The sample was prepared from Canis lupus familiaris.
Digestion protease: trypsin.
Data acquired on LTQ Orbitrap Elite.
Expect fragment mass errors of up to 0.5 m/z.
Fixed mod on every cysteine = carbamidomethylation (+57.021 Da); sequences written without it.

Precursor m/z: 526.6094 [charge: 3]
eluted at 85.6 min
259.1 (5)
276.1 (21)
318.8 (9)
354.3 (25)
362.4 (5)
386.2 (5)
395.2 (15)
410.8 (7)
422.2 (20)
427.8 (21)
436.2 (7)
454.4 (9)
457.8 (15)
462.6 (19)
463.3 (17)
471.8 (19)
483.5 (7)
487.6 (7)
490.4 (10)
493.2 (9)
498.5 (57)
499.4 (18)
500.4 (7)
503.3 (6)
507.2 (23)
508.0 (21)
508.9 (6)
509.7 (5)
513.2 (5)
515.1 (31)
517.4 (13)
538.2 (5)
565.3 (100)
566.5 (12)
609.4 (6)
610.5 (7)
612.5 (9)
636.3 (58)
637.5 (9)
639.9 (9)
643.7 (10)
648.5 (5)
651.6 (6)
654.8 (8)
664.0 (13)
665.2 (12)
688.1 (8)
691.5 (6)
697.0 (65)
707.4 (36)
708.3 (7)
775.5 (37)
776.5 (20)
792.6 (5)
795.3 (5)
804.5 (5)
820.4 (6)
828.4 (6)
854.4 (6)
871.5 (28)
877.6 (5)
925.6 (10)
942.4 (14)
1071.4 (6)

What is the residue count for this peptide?
The peptide has 15 residues.

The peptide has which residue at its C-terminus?
K (lysine).

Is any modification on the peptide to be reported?
None.

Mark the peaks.
565.3 (y5), 697.0 (y13 2+), 636.3 (y6), 498.5 (b10-H2O 2+), 707.4 (y7), 871.5 (b8), 354.3 (y7 2+), 507.2 (b10 2+), 471.8 (b9 2+), 395.2 (y3), 942.4 (b9), 566.5 (y5 iso1), 639.9 (y12 2+), 318.8 (y6 2+), 637.5 (y6 iso1), 708.3 (y7 iso1), 410.8 (y8 2+), 436.2 (b8 2+), 820.4 (y8), 877.6 (y9), 538.2 (b5)

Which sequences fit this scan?
ANNTHYGLAAGIFTK
Assignment confidence: 99%

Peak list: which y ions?
y3, y5, y6, y7, y8, y9, y12 and y13.

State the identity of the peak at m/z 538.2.
The ion at m/z 538.2 is b5, corresponding to the first 5 residues (ANNTH), charge 1+.

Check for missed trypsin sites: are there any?
No.

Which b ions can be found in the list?
b5, b8, b9 and b10.